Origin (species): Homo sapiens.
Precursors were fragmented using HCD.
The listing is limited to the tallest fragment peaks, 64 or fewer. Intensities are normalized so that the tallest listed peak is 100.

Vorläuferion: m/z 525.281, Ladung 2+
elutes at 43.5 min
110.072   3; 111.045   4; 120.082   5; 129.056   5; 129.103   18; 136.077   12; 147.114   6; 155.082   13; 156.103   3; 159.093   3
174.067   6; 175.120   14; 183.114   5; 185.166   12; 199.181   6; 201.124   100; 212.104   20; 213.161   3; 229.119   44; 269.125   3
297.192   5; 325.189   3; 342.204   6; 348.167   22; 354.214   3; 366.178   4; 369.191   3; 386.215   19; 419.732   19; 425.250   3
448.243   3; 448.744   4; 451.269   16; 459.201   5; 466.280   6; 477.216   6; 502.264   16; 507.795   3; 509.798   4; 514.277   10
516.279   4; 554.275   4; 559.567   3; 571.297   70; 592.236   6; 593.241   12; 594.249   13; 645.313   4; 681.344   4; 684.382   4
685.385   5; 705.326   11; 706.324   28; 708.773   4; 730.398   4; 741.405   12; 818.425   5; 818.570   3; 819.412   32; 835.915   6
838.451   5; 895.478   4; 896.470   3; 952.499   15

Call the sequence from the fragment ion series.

The 2+ precursor ion, m/z 525.281, has neutral mass 1048.547 Da.

y ladder, starting at 19.018 for water plus a proton, read from the C-terminus:
y1 175.120: +156.102 = R
y ion 386.215: +211.095 = maybe N + P; order not shown
y ion 514.277: +128.062 = maybe Q, or A + G; order not shown
y ion 571.297: +57.020 = G
y ion 684.382: +113.085 = L/I
y ion 741.405: +57.023 = G
y ion 838.451: +97.046 = P
y ion 895.478: +57.027 = G
y ion 952.499: +57.021 = G
Difference between MH+ and the last y ion: 97.06 = P

Stepping through the b ions from the N-terminus, beginning from a proton (1.007):
b2 155.082: +154.075 = maybe G + P; order not shown
b3 212.104: +57.022 = G
b5 366.178: +154.074 = maybe G + P; order not shown
b ion 818.425: +452.247 = a gap, left open
Spacing between the final b ion and MH+ minus water: 213.12 = maybe G + R, or N + V; order not shown

Given the precursor mass, the b ion at 818.425 and the y ion at 386.215 break bonds that are 154.08 apart: maybe G + P; order not shown
Given the precursor mass, the b ion at 818.425 and the y ion at 175.120 break bonds that are 57.02 apart: G

Result: PGGPGLG[128.062][154.08]GR, incomplete where a mass is shown. Mass does not tell L from I, so L stands for either.

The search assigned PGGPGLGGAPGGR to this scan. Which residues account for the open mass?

The gap of 128.062 is GA, calculated 128.059.
The gap of 154.08 is PG, calculated 154.074.
The whole peptide comes to 1048.541 Da, against 1048.547 measured.

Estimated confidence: 99%
Fragment matches:
- 155.082: b(2)
- 175.120: y(1)
- 212.104: b(3)
- 269.125: GGPG internal
- 325.189: GPGL internal
- 348.167: b(5)-H2O
- 366.178: b(5)
- 369.191: y(4)-NH3
- 386.215: y(4)
- 419.732: y(10) 2+
- 448.243: y(11) 2+
- 448.744: y(11) 2+ iso1
- 514.277: y(6)
- 516.279: precursor-H2O 2+
- 554.275: y(7)-NH3
- 571.297: y(7)
- 684.382: y(8)
- 741.405: y(9)
- 818.425: b(11)
- 838.451: y(10)
- 895.478: y(11)
- 952.499: y(12)